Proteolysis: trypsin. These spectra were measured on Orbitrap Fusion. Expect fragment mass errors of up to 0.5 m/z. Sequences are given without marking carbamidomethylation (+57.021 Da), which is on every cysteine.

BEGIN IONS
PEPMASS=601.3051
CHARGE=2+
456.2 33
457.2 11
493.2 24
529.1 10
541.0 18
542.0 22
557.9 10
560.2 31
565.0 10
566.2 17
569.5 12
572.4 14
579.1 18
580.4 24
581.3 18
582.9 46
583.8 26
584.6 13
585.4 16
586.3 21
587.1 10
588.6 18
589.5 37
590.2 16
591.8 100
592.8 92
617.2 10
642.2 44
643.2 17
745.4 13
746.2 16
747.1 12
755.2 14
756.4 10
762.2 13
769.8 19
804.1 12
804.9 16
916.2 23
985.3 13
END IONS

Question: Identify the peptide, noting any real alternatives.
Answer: SETELGEPLAR
Chance of being right: 0.99

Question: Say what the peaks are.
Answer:
456.2,y4
642.2,y6
755.2,y7
493.2,y9^2
557.9,y10^2
560.2,b5
617.2,b6
746.2,b7
591.8,p-H2O^2
457.2,y4 isotope
643.2,y6 isotope

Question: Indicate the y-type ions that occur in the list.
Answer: y4, y6, y7, y9 and y10.

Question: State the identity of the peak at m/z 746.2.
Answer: At m/z 746.2: b7, corresponding to the first 7 residues (SETELGE), charge 1+.

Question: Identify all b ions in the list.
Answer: b5, b6 and b7.